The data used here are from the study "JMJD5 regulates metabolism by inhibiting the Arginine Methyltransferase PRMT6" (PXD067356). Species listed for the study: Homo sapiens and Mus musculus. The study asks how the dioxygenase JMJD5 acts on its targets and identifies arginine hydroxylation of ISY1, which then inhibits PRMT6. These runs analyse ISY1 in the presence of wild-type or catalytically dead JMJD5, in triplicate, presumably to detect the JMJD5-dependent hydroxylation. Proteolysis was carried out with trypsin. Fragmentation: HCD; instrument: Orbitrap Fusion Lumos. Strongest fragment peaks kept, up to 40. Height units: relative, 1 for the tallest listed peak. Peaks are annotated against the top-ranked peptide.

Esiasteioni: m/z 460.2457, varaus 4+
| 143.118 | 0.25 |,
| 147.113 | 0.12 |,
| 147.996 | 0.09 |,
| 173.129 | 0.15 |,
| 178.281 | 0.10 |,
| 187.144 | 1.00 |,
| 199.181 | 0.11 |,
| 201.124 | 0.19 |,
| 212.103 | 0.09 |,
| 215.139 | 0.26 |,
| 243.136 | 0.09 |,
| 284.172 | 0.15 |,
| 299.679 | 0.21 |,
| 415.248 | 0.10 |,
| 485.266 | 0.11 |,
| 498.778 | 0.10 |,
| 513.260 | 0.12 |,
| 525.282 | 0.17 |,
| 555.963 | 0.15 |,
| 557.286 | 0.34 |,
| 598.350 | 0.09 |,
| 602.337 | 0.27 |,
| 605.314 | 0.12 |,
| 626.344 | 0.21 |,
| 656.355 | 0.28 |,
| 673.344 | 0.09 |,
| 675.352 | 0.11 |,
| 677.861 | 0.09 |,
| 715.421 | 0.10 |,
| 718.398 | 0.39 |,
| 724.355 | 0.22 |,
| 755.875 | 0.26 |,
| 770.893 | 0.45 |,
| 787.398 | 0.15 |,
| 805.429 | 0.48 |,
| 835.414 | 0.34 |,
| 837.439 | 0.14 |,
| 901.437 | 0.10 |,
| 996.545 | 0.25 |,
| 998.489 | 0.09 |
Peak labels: 147.11 -> y1, 284.17 -> y2, 557.29 -> y4, 656.36 -> y5, 787.40 -> y6, 901.44 -> y7, 998.49 -> y8, 755.88 -> y12^2+, 215.14 -> b2, 187.14 -> a2, 513.26 -> int. PRC[+57.0215]V, 724.36 -> int. PRC[+57.0215]VPN
Plausible peptides:
* TIIPRC[+57.0215]VPNMVC[+57.0215]LHK, secure
Elemental formula: C79H136N24O20S3
Monoisotopic mass: 1836.9525 Da
Error: +0.7 ppm
Bonds covered: 9 of 14
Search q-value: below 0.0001
Source protein: Ribosomal protein S6 kinase delta-1 (RPS6KC1, Q96S38)
Protein positions: 378-392
Precursor neutral mass: 1836.954 Da
Order not fixed by the main ion series: T1-I2, P4-V7, C12-L13